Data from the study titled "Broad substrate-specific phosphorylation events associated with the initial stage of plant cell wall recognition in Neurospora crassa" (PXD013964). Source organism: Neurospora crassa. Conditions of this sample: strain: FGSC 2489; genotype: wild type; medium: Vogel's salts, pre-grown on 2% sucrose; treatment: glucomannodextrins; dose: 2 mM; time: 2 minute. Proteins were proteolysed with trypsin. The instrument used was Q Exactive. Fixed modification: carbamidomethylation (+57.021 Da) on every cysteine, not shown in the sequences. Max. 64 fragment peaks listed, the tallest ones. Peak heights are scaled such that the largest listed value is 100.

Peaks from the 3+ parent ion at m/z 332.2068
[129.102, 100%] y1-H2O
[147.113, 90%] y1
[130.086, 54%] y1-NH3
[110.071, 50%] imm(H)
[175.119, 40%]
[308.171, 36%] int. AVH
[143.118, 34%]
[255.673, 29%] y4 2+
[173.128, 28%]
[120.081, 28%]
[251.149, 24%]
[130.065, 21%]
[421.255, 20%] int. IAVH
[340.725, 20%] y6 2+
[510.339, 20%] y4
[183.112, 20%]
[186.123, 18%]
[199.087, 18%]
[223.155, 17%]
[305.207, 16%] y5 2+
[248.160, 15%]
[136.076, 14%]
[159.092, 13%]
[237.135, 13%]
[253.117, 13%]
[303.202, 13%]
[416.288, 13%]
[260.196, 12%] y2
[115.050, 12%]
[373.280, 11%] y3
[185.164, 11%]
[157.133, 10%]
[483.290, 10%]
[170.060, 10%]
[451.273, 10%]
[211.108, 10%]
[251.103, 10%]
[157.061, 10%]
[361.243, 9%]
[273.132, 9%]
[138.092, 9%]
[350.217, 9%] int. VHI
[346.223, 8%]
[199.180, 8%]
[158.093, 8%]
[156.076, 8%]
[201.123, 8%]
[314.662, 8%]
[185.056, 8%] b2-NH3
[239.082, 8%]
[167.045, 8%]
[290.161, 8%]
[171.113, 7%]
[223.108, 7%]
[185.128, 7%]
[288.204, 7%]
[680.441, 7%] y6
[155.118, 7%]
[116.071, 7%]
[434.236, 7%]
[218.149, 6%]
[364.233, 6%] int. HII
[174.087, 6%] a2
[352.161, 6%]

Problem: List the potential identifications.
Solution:
  NSIAVHIIK: 99%